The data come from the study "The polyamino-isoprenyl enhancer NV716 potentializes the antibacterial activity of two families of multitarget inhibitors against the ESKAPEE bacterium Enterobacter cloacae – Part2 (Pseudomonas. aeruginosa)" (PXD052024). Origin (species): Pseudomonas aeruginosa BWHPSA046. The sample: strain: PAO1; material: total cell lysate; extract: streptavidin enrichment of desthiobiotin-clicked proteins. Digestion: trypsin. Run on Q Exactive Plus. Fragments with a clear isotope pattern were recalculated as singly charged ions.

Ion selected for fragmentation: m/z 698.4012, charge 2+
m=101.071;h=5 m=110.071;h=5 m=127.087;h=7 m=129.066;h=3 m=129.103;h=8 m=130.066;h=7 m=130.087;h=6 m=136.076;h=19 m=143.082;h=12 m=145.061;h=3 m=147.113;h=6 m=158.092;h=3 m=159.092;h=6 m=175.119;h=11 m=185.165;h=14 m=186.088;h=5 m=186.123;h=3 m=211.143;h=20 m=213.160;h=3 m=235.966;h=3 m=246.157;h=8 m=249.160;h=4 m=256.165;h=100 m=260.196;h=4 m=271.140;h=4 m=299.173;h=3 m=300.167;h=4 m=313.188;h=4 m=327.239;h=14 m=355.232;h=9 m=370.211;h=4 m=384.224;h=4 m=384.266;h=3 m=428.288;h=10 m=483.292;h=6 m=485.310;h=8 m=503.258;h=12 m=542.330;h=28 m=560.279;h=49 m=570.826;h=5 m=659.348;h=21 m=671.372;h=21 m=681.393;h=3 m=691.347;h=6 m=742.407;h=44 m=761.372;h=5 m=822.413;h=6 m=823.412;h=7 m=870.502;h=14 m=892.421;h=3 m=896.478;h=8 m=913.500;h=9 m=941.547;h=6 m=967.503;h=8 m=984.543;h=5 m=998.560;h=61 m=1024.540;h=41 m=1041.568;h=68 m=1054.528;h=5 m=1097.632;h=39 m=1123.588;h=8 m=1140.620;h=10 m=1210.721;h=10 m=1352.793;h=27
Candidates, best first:
#1 AALVGAK[Carbamyl]AEGGPALK: 90%
PTMs: carbamylation on K7; Formula: C61H106N18O19; Matched intensity: 52%; From protein: DNA-directed RNA polymerase subunit beta (rpoB, Q51561); Neutral mass: 1394.788 Da
Peak identities: {"y1": 147.113, "y2": 260.196, "y4": 428.288, "y5": 485.310, "y6": 542.330, "y7": 671.372, "y8": 742.407, "y9": 913.500, "y10": 984.543, "y11": 1041.568, "y12": 1140.620, "y12 2+": 570.826, "b2": 143.082, "b3": 256.165, "b4": 355.232, "b6": 483.292, "y1-H2O": 129.103, "y1-NH3": 130.087, "y9-NH3": 896.478, "y11-NH3": 1024.540, "a4": 327.239, "internal-GA-CO": 101.071, "internal-GA": 129.066, "internal-LV-CO": 185.165, "internal-LV": 213.160, "internal-GAK[Carbamyl]": 300.167}